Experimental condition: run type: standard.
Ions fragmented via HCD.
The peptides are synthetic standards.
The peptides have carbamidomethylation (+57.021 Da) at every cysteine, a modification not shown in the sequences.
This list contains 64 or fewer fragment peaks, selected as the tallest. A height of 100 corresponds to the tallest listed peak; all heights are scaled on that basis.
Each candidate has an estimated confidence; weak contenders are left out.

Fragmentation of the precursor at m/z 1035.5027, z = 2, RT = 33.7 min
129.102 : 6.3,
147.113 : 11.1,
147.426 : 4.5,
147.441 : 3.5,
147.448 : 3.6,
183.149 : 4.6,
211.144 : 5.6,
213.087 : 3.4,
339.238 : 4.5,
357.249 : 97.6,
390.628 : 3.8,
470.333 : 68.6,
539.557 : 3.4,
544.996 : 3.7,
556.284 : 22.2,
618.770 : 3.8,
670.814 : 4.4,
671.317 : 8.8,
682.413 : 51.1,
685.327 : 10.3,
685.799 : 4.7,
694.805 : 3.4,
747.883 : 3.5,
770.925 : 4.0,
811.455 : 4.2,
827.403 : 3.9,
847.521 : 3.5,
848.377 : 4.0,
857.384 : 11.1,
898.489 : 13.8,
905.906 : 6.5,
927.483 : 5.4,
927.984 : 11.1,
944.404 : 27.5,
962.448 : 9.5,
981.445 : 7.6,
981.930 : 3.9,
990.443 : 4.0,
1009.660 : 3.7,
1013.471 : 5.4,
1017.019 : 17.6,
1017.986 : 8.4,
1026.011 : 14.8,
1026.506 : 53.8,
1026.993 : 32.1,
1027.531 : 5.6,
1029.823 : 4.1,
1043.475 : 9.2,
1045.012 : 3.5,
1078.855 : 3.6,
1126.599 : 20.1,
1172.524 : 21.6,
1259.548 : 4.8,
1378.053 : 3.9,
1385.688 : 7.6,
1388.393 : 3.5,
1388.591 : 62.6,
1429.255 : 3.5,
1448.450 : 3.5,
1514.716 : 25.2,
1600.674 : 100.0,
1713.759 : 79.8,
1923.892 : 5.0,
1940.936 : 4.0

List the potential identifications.
GNRLDEGSDVESEPDLPLK (very high)

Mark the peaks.
129.102: y1-H2O | 147.113: y1 | 183.149: LP-CO internal | 211.144: LP internal | 213.087: PD internal | 339.238: y3-H2O | 357.249: y3 | 470.333: y4 | 556.284: b5 | 682.413: y6 | 685.327: b6 | 685.799: b13-H2O²⁺ | 694.805: b13²⁺ | 811.455: y7 | 848.377: b16-H2O²⁺ | 857.384: b16²⁺ | 898.489: y8 | 905.906: b17²⁺ | 944.404: b9 | 962.448: b18²⁺ | 1026.506: precursor-H2O²⁺ | 1026.993: precursor-NH3²⁺ | 1027.531: y9 | 1043.475: b10 | 1126.599: y10 | 1172.524: b11 | 1259.548: b12 | 1385.688: y13 | 1388.591: b13 | 1514.716: y14 | 1600.674: b15 | 1713.759: b16 | 1923.892: b18

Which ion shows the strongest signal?
The peak at m/z 1600.674 comes from b15, that is, the first 15 residues (GNRLDEGSDVESEPD), charge 1+.